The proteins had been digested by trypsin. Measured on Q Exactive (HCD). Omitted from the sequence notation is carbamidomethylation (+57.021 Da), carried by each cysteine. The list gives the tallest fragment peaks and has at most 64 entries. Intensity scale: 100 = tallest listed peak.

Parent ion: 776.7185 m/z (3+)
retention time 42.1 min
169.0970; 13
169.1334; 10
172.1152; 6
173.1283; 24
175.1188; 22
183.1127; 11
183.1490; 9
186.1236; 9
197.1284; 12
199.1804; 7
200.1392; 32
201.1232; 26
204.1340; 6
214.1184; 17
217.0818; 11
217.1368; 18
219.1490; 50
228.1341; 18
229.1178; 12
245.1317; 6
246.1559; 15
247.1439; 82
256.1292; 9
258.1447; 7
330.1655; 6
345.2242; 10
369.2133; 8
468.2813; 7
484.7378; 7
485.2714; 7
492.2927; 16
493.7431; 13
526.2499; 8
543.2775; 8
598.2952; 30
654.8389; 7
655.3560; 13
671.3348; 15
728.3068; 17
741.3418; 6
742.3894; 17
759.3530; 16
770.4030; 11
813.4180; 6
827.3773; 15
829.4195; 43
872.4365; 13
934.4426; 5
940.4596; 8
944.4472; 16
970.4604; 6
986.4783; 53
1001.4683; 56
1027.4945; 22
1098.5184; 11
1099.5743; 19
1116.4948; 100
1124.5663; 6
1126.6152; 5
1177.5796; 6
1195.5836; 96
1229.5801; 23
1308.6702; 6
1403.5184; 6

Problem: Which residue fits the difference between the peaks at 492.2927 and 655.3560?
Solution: The residue mass of tyrosine (Y) is 163.0633, which matches the gap of 163.0633.

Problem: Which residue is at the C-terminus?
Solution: R (arginine).

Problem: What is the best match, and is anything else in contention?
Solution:
1) NLKEGEVTDLIDGDSSYFVAR - 99%

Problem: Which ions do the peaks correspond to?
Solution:
1116.49  y10
247.14  internal FV
1001.47  y9
986.48  b9
219.15  internal FV-CO
829.42  y7
200.14  a2
201.12  internal VT
173.13  internal VT-CO
1229.58  y11
175.12  y1
228.13  b2
742.39  y6
492.29  y4
944.45  y8
246.16  y2
671.33  b6
493.74  b9(2+)
655.36  y5
229.12  internal EV
770.40  b7
217.08  internal TD
183.11  internal VT-H2O
345.22  y3
485.27  b4
258.14  internal KE
484.74  b9-H2O(2+)
330.17  internal EVT

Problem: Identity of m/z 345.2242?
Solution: Peak at m/z 345.2242, assigned y3: the last 3 residues (VAR), charge 1+.

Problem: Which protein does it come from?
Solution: PpiC domain-containing protein (RIL182_03469, A0AAQ2Z7Y4), residues 255 to 275; the same sequence is also encoded elsewhere (other genes: 1).

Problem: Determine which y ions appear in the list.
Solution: y1, y2, y3, y4, y5, y6, y7, y8, y9, y10 and y11.